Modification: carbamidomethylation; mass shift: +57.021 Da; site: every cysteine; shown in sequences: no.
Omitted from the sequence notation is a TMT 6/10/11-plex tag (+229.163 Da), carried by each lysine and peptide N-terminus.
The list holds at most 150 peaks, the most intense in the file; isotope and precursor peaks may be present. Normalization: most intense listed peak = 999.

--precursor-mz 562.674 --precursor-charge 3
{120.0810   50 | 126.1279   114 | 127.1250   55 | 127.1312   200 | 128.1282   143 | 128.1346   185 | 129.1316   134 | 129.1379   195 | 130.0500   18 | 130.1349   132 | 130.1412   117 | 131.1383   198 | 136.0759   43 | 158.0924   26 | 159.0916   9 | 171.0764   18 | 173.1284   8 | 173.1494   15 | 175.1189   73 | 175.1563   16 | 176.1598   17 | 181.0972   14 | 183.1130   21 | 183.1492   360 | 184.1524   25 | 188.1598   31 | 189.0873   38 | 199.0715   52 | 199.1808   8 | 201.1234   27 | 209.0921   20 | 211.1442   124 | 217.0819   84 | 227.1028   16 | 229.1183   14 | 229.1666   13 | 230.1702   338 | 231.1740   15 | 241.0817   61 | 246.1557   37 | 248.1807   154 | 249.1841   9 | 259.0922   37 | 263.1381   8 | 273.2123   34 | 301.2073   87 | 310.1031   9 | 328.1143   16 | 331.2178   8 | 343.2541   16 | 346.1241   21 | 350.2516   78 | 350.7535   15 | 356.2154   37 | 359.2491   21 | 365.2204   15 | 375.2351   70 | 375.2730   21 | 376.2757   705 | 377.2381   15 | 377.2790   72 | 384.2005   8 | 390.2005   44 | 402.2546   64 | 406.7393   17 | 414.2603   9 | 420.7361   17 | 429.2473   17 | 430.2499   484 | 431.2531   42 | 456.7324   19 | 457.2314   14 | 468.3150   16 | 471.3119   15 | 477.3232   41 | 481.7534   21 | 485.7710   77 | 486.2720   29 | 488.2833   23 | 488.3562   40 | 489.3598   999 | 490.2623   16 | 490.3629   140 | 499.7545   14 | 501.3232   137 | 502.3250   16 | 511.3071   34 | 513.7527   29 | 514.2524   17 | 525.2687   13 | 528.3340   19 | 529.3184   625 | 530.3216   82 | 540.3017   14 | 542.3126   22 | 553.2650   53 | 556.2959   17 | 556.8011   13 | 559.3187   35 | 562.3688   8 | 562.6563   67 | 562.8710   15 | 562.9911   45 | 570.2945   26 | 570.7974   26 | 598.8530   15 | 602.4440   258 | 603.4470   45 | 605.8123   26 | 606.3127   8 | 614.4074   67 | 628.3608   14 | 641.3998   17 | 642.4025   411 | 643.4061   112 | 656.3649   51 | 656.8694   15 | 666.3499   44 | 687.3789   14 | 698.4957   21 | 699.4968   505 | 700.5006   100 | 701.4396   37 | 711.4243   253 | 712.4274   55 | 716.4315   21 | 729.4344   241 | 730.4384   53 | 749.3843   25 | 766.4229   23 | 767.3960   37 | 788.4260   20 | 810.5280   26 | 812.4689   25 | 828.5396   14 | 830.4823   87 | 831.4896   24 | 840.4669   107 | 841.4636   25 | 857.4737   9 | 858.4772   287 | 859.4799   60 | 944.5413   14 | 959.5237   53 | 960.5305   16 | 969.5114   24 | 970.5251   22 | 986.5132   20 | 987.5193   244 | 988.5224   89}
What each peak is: 126.1279 -> tag reporter, 127.1250 -> tag reporter, 127.1312 -> tag reporter, 128.1282 -> tag reporter, 128.1346 -> tag reporter, 129.1316 -> tag reporter, 129.1379 -> tag reporter, 130.1349 -> tag reporter, 130.1412 -> tag reporter, 131.1383 -> tag reporter, 173.1284 -> int(LS-CO), 183.1130 -> int(LS-H2O), 183.1492 -> int(PI-CO), 184.1524 -> int(PI-CO) 13C, 189.0873 -> int(SE-CO), 199.0715 -> int(SE-H2O), 201.1234 -> int(LS), 209.0921 -> int(EP-H2O), 211.1442 -> int(PI), 217.0819 -> int(SE), 227.1028 -> int(EP), 229.1183 -> int(EV), 230.1702 -> cleaved tag, 231.1740 -> cleaved tag 13C, 241.0817 -> int(EE-H2O), 259.0922 -> int(EE), 273.2123 -> a1, 301.2073 -> b1, 328.1143 -> int(SEE-H2O), 346.1241 -> int(SEE), 350.2516 -> y4^2, 350.7535 -> y4^2 13C, 359.2491 -> y1-NH3, 376.2757 -> y1, 377.2790 -> y1 13C, 402.2546 -> a2, 430.2499 -> b2, 431.2531 -> b2 13C, 489.3598 -> y2, 490.3629 -> y2 13C, 501.3232 -> a3, 502.3250 -> a3 13C, 511.3071 -> b3-H2O, 529.3184 -> b3, 530.3216 -> b3 13C, 602.4440 -> y3, 603.4470 -> y3 13C, 614.4074 -> a4, 642.4025 -> b4, 643.4061 -> b4 13C, 699.4968 -> y4, 700.5006 -> y4 13C, 701.4396 -> a5, 711.4243 -> b5-H2O, 712.4274 -> b5-H2O 13C, 729.4344 -> b5, 730.4384 -> b5 13C, 810.5280 -> y5-H2O, 828.5396 -> y5, 830.4823 -> a6, 831.4896 -> a6 13C, 840.4669 -> b6-H2O, 841.4636 -> b6-H2O 13C, 858.4772 -> b6, 859.4799 -> b6 13C, 959.5237 -> a7, 960.5305 -> a7 13C, 969.5114 -> b7-H2O, 987.5193 -> b7, 988.5224 -> b7 13C
Candidate peptides:
1. AEVLSEEPILK (prob. 99%)
PTMs: only the fixed ones
Backbone bonds with an ion: 10 of 10
Organism: Homo sapiens
Neutral mass: 1685.000 Da
Probably co-isolated: VRPCIDLIDSLR (3+, m/z 562.66): 175.1189 -> y1, 375.2351 -> y3, 490.2623 -> y4, 716.4315 -> y6, 944.5413 -> y8

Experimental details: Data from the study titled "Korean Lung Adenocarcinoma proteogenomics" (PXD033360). Sample: Homo sapiens. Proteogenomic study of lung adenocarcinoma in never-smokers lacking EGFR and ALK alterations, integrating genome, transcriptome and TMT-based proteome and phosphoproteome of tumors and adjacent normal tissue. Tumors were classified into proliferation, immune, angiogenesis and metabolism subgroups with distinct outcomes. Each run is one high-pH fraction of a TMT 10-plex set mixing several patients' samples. Conditions of this sample: material: lung tissue; clinical group: never-smoker lung adenocarcinoma without EGFR or ALK alteration; extract: tryptic peptides, high-pH reversed-phase fraction, global proteome; fraction: 7. For digestion, trypsin was used. Mass spectrometer Q Exactive, fragmentation HCD.